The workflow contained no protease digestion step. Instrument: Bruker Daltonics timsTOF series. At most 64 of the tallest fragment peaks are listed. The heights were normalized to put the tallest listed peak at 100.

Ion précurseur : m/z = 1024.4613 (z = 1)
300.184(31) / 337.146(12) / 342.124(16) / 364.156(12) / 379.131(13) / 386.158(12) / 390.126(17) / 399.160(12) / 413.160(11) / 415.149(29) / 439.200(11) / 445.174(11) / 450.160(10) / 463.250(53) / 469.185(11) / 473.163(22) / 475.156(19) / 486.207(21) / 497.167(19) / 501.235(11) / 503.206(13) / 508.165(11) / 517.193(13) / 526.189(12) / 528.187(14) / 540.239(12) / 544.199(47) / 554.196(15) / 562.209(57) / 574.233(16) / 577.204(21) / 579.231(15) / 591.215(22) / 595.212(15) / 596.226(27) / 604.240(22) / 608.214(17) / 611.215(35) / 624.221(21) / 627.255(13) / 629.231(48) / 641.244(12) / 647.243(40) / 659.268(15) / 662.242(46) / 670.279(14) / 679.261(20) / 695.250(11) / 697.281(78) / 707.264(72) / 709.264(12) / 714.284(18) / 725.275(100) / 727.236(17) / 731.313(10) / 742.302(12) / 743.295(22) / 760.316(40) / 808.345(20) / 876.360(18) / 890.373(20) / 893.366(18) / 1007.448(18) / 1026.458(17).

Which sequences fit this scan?
MEETAYPAL
ID confidence: very strong

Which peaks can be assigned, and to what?
300.184 (y3), 390.126 (b3), 463.250 (y4), 473.163 (b4-H2O), 544.199 (b5-H2O), 562.209 (b5), 697.281 (a6), 707.264 (b6-H2O), 725.275 (b6), 893.366 (b8), 1007.448 (parent-NH3)

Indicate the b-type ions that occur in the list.
b3, b5, b6 and b8.

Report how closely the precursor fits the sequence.
m/z calculated: 1024.4656. Resulting error: -4.2 ppm.

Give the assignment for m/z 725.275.
m/z 725.275, ion b6, the first 6 residues (MEETAY), charge 1+.

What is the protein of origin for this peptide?
Cell cycle progression protein 1 (CCPG1, Q9ULG6), residues 68 to 76.